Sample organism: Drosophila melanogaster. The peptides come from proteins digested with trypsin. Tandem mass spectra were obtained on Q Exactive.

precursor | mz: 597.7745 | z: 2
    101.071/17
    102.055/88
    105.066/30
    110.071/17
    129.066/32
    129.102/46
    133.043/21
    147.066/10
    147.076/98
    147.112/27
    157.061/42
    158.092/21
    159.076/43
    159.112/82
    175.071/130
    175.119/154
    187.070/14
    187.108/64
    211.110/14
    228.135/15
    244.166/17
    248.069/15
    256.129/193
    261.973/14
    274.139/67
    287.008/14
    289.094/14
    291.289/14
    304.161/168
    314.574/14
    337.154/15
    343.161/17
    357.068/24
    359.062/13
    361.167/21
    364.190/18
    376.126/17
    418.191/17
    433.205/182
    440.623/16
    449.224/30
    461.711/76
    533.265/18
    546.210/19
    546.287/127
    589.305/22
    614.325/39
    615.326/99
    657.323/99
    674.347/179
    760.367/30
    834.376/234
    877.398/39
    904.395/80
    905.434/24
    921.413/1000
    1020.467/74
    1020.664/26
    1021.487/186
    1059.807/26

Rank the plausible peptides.
SSVSC[Carbamidomethyl]QIEER (near certain, 99%)

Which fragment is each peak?
Imm-Q (101.071), Imm-E (102.055), Imm-C(cam) (133.043), a2 (147.076), b2-H2O (157.061), y1-NH3 (158.092), internal SV-CO (159.112), b2 (175.071), y1 (175.119), internal SV (187.108), internal SC[Carbamidomethyl] (248.069), b3-H2O (256.129), b3 (274.139), internal C[Carbamidomethyl]Q (289.094), y2 (304.161), b4-H2O (343.161), b4 (361.167), internal SC[Carbamidomethyl]Q (376.126), y3 (433.205), y4 (546.287), y5-NH3 (657.323), y5 (674.347), y6 (834.376), y7 (921.413)

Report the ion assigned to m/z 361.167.
For m/z 361.167, the assignment is b4: the first 4 residues (SSVS), charge 1+.

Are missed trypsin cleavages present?
No missed sites.

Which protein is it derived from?
Cilia- and flagella-associated protein 45 (Dmel\CG5062, Q9W4E4), residues 500 to 509; the same sequence is also encoded elsewhere (other genes: 1).

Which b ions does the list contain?
b2, b3 and b4.